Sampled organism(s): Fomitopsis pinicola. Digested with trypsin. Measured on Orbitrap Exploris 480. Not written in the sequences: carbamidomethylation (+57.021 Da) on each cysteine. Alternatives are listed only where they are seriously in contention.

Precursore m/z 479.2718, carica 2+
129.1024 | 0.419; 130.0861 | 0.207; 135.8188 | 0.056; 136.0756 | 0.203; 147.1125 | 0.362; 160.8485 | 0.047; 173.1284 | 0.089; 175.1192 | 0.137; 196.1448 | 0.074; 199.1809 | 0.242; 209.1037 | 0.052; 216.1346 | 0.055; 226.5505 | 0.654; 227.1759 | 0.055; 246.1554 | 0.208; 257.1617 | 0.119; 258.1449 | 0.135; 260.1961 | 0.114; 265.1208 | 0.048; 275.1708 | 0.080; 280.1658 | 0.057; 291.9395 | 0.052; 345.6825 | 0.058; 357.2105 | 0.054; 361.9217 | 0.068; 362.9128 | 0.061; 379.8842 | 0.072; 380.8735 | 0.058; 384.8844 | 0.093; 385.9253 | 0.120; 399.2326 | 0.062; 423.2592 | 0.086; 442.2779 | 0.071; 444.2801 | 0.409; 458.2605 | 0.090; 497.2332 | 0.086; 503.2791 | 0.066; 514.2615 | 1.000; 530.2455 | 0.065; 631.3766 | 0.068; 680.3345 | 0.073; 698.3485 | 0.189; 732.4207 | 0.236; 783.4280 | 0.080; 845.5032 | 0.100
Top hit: RLEDPSLK, very likely
Monoisotopic mass: 956.5291 Da | Precursor mass error: -0.1 ppm | Bond coverage: 4 of 7 | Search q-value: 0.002
What each peak is: b4 (514.2615); y1-H2O (129.1024); y4 (444.2801); y1 (147.1125); y1-NH3 (130.0861); b6 (698.3485); y2 (260.1961); b4-NH3 (497.2332); y7-H2O (783.4280); b6-H2O (680.3345); b3 (399.2326)